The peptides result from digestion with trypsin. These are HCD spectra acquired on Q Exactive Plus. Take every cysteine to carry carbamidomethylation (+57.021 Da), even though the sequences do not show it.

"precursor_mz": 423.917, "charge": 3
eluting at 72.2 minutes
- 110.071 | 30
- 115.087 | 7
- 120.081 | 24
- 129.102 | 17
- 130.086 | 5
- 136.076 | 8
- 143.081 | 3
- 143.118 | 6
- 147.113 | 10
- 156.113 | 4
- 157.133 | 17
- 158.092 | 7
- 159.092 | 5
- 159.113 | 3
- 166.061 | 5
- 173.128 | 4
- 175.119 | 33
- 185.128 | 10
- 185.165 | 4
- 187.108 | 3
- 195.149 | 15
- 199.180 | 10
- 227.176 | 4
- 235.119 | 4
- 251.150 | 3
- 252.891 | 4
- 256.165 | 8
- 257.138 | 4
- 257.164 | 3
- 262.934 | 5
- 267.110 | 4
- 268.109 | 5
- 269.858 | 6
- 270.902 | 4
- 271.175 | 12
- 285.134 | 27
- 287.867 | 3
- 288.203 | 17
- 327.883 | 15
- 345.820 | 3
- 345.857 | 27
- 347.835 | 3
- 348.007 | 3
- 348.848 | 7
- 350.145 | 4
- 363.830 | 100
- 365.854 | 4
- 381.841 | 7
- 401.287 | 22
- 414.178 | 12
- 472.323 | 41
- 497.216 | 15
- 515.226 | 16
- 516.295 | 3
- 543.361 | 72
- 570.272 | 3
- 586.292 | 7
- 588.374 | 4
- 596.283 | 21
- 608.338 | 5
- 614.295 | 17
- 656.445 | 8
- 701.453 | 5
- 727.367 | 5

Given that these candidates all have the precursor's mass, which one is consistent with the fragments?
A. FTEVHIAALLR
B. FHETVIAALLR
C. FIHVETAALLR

(B)
b and y ions matched to peaks: 8 for A, 10 for B and 6 for C.

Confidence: 0.99
Ion assignments: 175.12 (y1), 288.20 (y2), 401.29 (y3), 472.32 (y4), 543.36 (y5), 656.45 (y6), 285.13 (b2), 414.18 (b3), 515.23 (b4), 614.30 (b5), 158.09 (y1-NH3), 271.18 (y2-NH3), 497.22 (b4-H2O), 596.28 (b5-H2O), 257.14 (a2), 115.09 (internal AA-CO), 143.08 (internal AA), 157.13 (internal IA-CO), 185.13 (internal IA), 199.18 (internal LL-CO), 227.18 (internal LL), 256.17 (internal IAA), 267.11 (internal HE), 110.07 (immonium H), 120.08 (immonium F)